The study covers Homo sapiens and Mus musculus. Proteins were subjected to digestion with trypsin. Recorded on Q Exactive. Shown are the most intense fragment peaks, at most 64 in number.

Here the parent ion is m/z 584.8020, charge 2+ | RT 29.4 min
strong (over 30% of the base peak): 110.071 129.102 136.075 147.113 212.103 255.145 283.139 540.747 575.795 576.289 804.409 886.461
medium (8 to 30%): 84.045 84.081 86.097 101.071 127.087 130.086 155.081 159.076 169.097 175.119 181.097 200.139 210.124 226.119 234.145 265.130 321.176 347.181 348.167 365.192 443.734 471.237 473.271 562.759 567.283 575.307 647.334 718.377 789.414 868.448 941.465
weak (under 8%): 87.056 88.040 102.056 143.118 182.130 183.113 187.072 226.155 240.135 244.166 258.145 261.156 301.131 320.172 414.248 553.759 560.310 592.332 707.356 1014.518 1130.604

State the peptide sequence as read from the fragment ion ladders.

The precursor ion at m/z 584.8020 carries charge 2+, so its neutral mass is 1167.589 Da.

y-ion series, C-terminus onward, starting at 19.018 (water plus a proton):
y1 147.113: +128.095 = K
y? 473.271: +326.158 = a gap of unknown composition
y? 647.334: +174.063 = a gap consistent with A + C, or S + S
y? 718.377: +71.043 = A
y? 789.414: +71.037 = A
y? 886.461: +97.047 = P
y? 1014.518: +128.057 = a gap consistent with Q, or A + G
MH+ - last y ion: 154.08 = a gap consistent with G + P

b ions: N-terminus first, starting mass one proton (1.007):
b2 155.081: +154.074 = a gap consistent with G + P
b3 212.103: +57.022 = G
b4 283.139: +71.036 = A

Putting the steps together: [gap 154.074]GAPAA[gap 174.063][gap 326.158]K. This is not a full sequence.

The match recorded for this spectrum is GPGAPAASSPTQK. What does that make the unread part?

- GP: calculated 154.074, observed 154.074
- SS: calculated 174.064, observed 174.063
- PTQ: calculated 326.159, observed 326.158
The whole peptide comes to 1167.588 Da, against 1167.589 measured.

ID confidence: confident, 99%
Peak assignments: 84.045 -> Imm-Q-NH3; 84.081 -> Imm-K-NH3; 101.071 -> Imm-Q; 127.087 -> a_2; 129.102 -> y_1-H2O; 130.086 -> y_1-NH3; 147.113 -> y_1; 155.081 -> b_2; 212.103 -> b_3; 226.119 -> int PGA; 240.135 -> int APA; 255.145 -> a_4; 258.145 -> y_2-NH3; 265.130 -> b_4-H2O; 283.139 -> b_4; 443.734 -> y_9²⁺; 473.271 -> y_4; 575.795 -> parent-H2O²⁺; 576.289 -> parent-NH3²⁺; 647.334 -> y_6; 718.377 -> y_7; 789.414 -> y_8; 868.448 -> y_9-H2O; 886.461 -> y_9; 1014.518 -> y_11
Likely interfering peptide: QVHPDTGISSK, 2+, precursor 584.80. Ions: 234.145 -> y_2; 321.176 -> y_3; 365.192 -> b_3; 592.332 -> y_6; 707.356 -> y_7; 804.409 -> y_8; 941.465 -> y_9